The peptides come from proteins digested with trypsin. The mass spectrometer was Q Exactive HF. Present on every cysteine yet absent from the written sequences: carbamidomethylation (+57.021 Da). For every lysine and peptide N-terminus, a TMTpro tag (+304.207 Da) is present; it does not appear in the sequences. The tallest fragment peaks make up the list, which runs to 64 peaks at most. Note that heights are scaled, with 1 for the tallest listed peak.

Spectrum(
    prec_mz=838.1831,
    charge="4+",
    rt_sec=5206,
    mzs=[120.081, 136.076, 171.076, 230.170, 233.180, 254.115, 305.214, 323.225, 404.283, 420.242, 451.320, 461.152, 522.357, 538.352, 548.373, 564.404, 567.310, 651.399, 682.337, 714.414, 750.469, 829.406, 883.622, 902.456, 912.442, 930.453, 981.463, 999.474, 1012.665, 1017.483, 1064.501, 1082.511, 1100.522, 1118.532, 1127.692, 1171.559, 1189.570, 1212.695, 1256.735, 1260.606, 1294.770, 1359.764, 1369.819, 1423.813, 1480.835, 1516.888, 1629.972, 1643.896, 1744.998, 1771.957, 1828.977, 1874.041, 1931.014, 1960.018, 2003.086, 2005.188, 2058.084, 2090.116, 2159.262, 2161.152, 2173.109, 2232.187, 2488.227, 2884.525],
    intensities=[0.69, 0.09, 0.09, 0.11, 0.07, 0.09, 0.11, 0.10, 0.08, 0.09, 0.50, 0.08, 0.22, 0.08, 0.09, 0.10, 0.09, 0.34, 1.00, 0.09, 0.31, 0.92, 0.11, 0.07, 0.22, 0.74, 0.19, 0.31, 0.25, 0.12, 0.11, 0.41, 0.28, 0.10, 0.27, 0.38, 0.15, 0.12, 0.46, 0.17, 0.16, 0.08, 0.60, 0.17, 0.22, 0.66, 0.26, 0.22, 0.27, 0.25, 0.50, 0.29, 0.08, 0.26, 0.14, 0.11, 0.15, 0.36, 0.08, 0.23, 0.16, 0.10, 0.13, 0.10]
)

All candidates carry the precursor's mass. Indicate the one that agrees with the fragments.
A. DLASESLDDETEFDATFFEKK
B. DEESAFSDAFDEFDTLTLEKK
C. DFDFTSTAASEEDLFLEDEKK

C = DFDFTSTAASEEDLFLEDEKK.

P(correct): 99%
Assignments: Imm-F at 120.081; whole tag at 305.214; b1 at 420.242; y1 at 451.320; SEED internal at 461.152; b2 at 567.310; b3 at 682.337; b4 at 829.406; y2 at 883.622; a5 at 902.456; b5-H2O at 912.442; b5 at 930.453; b6-H2O at 999.474; y3 at 1012.665; b6 at 1017.483; b7-H2O at 1100.522; b7 at 1118.532; y4 at 1127.692; b8-H2O at 1171.559; b8 at 1189.570; y5 at 1256.735; b9 at 1260.606; y6 at 1369.819; y7 at 1516.888; y8 at 1629.972; y9 at 1744.998; y10 at 1874.041; y11 at 2003.086; y12 at 2090.116; y13 at 2161.152; y14 at 2232.187